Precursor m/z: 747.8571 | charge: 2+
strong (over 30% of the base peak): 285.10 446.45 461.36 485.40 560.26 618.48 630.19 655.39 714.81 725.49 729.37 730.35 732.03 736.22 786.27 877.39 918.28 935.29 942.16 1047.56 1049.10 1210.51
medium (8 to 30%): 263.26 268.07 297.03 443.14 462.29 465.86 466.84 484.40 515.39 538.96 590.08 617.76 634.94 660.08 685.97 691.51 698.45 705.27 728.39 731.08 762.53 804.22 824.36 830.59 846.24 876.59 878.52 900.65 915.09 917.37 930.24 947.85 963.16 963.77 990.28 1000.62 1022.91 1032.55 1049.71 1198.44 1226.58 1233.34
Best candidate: NAVYGIDAMNPSSR - 0.99
Calculated monoisotopic mass: 1493.6933 Da | Precursor error: +4.3 ppm | Backbone bonds with an ion: 10 of 13 | Observed mass: 1493.700 Da | Specificity: one end was not made by the enzyme
Marked peaks:
y4 446.45
y5 560.26
y7 762.53
y8 877.39
y9 990.28
y10 1047.56
y11 1210.51
y12++ 655.39
b3 285.10
b6 618.48
b8 804.22
b9 935.29
b12 1233.34
b3-NH3 268.07
b8-H2O 786.27
b9-H2O 917.37
b10-NH3 1032.55
y8 iso1 878.52

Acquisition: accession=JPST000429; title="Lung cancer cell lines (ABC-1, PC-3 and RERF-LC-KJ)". The sample originates from Homo sapiens. The sample: strain: ABC-1; material: cells; health: lung adenocarcinoma. Proteolysis: trypsin. Spectra were recorded on LTQ Orbitrap using CID fragmentation. Fragment masses are of low resolution, good to about 0.5 m/z.